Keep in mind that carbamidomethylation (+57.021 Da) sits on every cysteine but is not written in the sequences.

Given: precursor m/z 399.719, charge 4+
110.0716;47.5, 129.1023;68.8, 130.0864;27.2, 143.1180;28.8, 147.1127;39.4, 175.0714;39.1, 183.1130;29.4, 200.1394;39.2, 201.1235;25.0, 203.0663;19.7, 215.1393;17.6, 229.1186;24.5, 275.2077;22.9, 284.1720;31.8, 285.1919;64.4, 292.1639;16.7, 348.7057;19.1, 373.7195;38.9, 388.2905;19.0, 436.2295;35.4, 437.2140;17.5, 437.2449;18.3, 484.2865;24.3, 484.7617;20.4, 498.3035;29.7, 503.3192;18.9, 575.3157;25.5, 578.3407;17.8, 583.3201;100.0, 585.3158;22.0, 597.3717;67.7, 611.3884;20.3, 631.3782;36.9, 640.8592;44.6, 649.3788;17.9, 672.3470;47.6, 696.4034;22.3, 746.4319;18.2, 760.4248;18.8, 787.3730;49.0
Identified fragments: {"147.1127": "y(1) +K", "284.1720": "y(2) +H", "583.3201": "y(5) +GLE", "292.1639": "y(5)++", "696.4034": "y(6) +L", "348.7057": "y(6)++", "640.8592": "y(11)++", "229.1186": "b(2) +LD", "129.1023": "y(1)-H2O", "130.0864": "y(1)-NH3", "201.1235": "a(2)", "437.2140": "internal GLEH", "585.3158": "internal PRPYA", "110.0716": "imm H"}
Peptide: LDSPRPYALGLEHK [fairly high, 90%]
PTMs: none
Cleavages seen: 6 of 13
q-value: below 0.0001
Taxon: Cupriavidus necator
Measured neutral mass: 1594.847 Da

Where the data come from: The sample was sourced from Cupriavidus necator H16. Sample conditions: strain: H16 (DSM 428); genome: GCA_000009285.2; material: whole cells; setting: chemostat steady state; medium: minimal medium, ammonium limitation (fructose carbon source); dilution rate: 0.25 per hour. The sample was digested using trypsin. Instrument: Q Exactive HF, HCD.